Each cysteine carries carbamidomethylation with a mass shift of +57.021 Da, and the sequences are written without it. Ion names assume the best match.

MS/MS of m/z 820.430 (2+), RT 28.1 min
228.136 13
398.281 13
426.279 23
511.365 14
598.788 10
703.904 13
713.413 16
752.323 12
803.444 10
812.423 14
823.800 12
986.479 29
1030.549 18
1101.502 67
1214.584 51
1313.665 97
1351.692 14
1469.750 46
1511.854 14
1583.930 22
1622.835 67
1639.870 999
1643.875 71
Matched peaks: 986.48 [y8], 1101.50 [y9 +D], 1214.58 [y10 +I], 1313.67 [y11 +V], 1469.75 [y13 +GV], 228.14 [b3 +GLG], 426.28 [b5 +VV], 598.79 [y10-H2O^2], 398.28 [a5]
Candidate sequences:
* GLGVVIDTFNNPEHK, probability 0.90
PTMs: none
Elemental formula: C73H114N20O23
Explained intensity: 21%
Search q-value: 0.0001
Observed mass: 1638.845 Da

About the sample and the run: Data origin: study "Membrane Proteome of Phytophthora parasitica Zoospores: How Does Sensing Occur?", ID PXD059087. The specimen is from Phytophthora nicotianae. Experimental condition: material: zoospore flagella membrane fraction; time: zoospore stage; medium: V8 liquid medium, then 2% water agar for 7 days, zoospores released in water; extract: membrane-enriched (Mem-PER), SDS-PAGE gel band in-gel tryptic digest. The proteins had been digested by trypsin. MS/MS acquired on timsTOF Pro.